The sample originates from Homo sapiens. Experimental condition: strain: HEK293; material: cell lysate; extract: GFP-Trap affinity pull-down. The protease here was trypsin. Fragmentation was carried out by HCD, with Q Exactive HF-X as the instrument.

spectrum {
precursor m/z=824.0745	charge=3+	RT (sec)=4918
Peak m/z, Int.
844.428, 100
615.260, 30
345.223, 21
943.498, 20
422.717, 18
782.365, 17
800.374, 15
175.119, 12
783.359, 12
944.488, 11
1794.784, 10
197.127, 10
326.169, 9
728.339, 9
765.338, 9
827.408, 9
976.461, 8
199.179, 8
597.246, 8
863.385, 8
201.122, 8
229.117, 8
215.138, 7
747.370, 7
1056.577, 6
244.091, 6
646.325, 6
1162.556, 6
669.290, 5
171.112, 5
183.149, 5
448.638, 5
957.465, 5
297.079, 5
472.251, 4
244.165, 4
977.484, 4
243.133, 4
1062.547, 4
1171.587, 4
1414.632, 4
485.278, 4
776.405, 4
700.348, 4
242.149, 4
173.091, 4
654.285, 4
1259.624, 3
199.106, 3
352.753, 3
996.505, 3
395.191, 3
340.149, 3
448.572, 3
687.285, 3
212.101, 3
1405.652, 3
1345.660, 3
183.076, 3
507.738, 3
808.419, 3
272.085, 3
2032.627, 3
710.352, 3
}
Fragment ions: 171.11 (int. GI), 175.12 (y(1)), 197.13 (int. PV), 199.11 (int. PT), 201.12 (a(2)), 215.14 (int. TI), 229.12 (b(2)), 244.09 (int. EN), 326.17 (int. PVE), 345.22 (y(3)), 422.72 (y(7) 2+), 472.25 (y(8) 2+), 615.26 (int. PVESSD), 646.33 (y(5)), 669.29 (b(7)-H2O), 687.29 (b(7)), 747.37 (y(6)), 782.37 (b(8)-H2O), 783.36 (b(8)-NH3), 800.37 (b(8)), 827.41 (y(7)-NH3), 844.43 (y(7)), 943.50 (y(8)), 996.51 (b(10)), 1056.58 (y(9)), 1171.59 (y(10)), 1345.66 (y(12)), 1414.63 (b(14))
Candidate: VENGEGTIPVESSDIVPTWDGIR (firm)
Modifications: none
Chemical formula: C107H168N28O39
Monoisotopic mass: 2469.2023 Da
Precursor mass error: -0.3 ppm
Share of listed intensity explained: 67%
Backbone bonds with an ion: 13 of 22
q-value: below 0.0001
Source protein: Double-stranded RNA-specific adenosine deaminase (ADAR, P55265)
Location: 1004-1026
Organism: Homo sapiens
Measured neutral mass: 2469.202 Da
Order not shown by the fragments: V1-E2, N3-T7, P9-V10, W19-D20, G21-I22